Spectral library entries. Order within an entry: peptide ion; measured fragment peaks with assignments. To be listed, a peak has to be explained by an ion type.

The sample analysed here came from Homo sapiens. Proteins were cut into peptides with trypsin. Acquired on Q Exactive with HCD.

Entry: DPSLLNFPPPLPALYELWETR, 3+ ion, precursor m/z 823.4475
m/z 175.121, y 12.5, ann y1
m/z 276.169, y 26.0, ann y2
m/z 282.186, y 19.0, ann internal LPA
m/z 405.257, y 34.3, ann internal PPPL
m/z 573.343, y 9.7, ann internal PPPLPA
m/z 591.295, y 36.9, ann y4
m/z 639.339, y 18.7, ann y10++
m/z 640.337, y 22.5, ann b6
m/z 704.380, y 37.9, ann y5
m/z 770.386, y 10.8, ann b7-NH3
m/z 787.409, y 100.0, ann b7
m/z 792.936, y 12.1, ann y13++
m/z 833.427, y 45.2, ann y6
m/z 884.467, y 15.8, ann b8
m/z 996.491, y 74.2, ann y7
m/z 1109.577, y 40.7, ann y8
m/z 1180.625, y 28.7, ann y9
m/z 1277.664, y 99.0, ann y10
m/z 1487.797, y 10.2, ann y12
Confidence: 0.98